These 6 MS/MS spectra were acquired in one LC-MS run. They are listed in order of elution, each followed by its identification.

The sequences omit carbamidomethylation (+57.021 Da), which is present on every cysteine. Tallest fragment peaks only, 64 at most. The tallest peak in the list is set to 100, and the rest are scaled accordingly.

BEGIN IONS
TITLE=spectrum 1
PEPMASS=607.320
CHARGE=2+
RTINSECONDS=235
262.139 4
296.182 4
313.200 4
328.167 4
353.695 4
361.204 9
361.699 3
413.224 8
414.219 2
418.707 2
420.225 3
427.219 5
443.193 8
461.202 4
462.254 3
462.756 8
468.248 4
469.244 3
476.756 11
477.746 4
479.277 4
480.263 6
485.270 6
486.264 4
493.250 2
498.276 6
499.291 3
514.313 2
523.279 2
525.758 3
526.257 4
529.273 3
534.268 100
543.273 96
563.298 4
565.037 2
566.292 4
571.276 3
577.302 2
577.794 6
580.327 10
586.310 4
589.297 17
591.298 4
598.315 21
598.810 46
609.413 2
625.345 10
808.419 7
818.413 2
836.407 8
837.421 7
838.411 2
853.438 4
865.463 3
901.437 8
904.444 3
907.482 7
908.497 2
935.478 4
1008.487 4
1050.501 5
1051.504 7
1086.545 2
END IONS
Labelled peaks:
mz,ion
262.139,y2
296.182,b2-NH3
328.167,internal PMV
361.204,y3
361.699,b6++
418.707,b7-NH3++
427.219,b7++
443.193,internal PMVD
468.248,b8-NH3++
469.244,internal RPSQ
476.756,b8++
479.277,b4-H2O
480.263,b4-NH3
525.758,b9-NH3++
529.273,y9++
534.268,b9++
571.276,y5-H2O
589.297,y5
598.315,p-H2O++
598.810,p-NH3++
625.345,b5
836.407,b7-NH3
853.438,b7
901.437,y8
935.478,b8-NH3
1050.501,b9-NH3
1051.504,b9-NH3 iso1
Peptide matches:
  RRPSQPMVDK (almost certain, 99%)

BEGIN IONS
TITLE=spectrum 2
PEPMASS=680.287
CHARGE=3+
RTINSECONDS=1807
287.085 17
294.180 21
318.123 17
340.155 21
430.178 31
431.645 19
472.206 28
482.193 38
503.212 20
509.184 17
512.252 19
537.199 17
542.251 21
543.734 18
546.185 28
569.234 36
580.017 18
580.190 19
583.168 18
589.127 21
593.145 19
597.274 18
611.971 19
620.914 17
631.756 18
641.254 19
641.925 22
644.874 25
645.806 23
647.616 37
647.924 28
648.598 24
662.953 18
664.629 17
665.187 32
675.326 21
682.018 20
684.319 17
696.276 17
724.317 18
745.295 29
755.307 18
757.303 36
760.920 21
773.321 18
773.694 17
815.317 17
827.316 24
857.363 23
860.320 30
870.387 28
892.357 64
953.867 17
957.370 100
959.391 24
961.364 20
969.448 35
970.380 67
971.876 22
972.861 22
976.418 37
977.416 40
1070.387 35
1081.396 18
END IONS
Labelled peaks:
mz,ion
294.180,y2
542.251,b9++
569.234,y4
827.316,y6
969.448,b8
Peptide matches:
  VPCNHFTLNEEEDCFK (highly likely, 90%)

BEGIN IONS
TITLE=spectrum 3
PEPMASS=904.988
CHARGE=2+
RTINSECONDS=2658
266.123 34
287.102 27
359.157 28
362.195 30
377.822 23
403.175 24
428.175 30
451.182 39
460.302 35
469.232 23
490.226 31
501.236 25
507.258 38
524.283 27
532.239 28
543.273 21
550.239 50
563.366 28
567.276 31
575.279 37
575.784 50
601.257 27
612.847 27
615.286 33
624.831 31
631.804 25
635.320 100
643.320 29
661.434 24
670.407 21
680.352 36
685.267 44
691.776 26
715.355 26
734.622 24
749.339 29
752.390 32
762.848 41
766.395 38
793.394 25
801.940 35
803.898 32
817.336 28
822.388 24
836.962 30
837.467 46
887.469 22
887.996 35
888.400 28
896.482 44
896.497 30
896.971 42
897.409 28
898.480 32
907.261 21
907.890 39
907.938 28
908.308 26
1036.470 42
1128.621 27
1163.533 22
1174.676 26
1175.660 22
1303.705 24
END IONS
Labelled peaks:
mz,ion
266.123,b2
460.302,y4
507.258,b4
575.279,b10++
575.784,b10++ iso1
624.831,b11++
635.320,b5
766.395,b14-H2O++
793.394,b7
896.482,p-NH3++
1036.470,b9
1174.676,y11
Peptide matches:
  HQIQQASENIVTSILK (highly likely, 90%)

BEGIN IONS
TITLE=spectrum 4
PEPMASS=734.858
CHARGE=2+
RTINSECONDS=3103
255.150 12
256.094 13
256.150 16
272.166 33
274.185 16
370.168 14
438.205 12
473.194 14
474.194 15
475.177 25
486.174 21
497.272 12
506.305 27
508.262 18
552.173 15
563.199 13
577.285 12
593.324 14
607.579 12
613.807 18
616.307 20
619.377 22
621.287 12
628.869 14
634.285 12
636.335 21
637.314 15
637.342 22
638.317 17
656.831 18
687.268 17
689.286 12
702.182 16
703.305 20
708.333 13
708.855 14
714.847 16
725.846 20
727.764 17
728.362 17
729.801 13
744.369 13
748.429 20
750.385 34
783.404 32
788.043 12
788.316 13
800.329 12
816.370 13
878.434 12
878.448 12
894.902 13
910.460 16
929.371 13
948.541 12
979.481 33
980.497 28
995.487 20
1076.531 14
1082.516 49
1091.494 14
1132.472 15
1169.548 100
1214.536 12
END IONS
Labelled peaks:
mz,ion
506.305,y4
619.377,y5
725.846,p-H2O++
748.429,y6
995.487,y8
1082.516,y9
1169.548,y10
Peptide matches:
  WISSSCEIIAFR (highly likely, 90%)

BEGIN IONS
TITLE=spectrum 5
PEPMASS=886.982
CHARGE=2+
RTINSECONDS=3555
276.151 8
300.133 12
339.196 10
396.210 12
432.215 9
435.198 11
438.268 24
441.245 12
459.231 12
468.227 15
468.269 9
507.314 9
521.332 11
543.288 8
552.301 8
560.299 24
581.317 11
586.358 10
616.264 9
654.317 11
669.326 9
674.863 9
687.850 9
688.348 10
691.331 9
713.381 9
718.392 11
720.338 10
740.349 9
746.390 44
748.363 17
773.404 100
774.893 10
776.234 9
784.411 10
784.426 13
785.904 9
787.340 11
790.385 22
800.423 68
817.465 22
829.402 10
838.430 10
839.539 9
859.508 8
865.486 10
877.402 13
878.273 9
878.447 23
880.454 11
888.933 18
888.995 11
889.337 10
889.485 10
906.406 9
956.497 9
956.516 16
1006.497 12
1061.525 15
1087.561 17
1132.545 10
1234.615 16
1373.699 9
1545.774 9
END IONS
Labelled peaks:
mz,ion
276.151,y2
438.268,internal VPQI
441.245,y7-H2O++
521.332,b5-H2O
654.317,internal PQIWE
773.404,y13++
800.423,y6
817.465,b7
956.516,y8
1087.561,y9
1234.615,y10
1545.774,y13
Peptide matches:
  VKPTIFMGVPQIWEK (highly likely, 90%)

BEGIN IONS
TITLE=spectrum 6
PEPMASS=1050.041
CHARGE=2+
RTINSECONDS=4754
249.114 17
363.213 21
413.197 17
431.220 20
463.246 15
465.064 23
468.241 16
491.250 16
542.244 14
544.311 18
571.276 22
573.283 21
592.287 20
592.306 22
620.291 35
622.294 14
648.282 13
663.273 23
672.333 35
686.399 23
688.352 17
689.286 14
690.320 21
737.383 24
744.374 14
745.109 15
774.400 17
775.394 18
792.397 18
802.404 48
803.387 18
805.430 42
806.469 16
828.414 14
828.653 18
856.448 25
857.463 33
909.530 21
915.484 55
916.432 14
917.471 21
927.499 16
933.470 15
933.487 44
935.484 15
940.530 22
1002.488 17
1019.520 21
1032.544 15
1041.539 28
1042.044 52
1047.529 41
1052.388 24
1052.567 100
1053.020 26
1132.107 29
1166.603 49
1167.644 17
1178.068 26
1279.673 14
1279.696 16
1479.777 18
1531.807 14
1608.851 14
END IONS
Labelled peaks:
mz,ion
491.250,b4
571.276,y4
620.291,b5
672.333,y5
802.404,b7-H2O
856.448,y7
915.484,b8-H2O
917.471,y16-NH3++
933.487,b8
1041.539,p-NH3++
1042.044,p-NH3++ iso1
1047.529,b9
1052.567,y9
1166.603,y10
1279.696,y11
1608.851,y14
Peptide matches:
  TFIEESLLNPVIATYNFK (highly likely, 90%)

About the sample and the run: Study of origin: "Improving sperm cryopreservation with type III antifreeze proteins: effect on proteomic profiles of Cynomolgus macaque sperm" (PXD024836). The study asks how antifreeze protein III (AFP III) protects cynomolgus macaque sperm during cryopreservation. Sperm proteomes of three groups were compared: fresh sperm, sperm frozen-thawed without AFP III, and sperm frozen-thawed with 0.1 µg/ml AFP III. Washed sperm were sonicated in lysis buffer, and protein was quantified by BCA and digested with trypsin. Peptides were separated on a 25 cm C18 column with a nanoElute UHPLC and analysed label-free on a timsTOF Pro in PASEF mode. enzyme=trypsin. The instrument in this experiment was timsTOF Pro.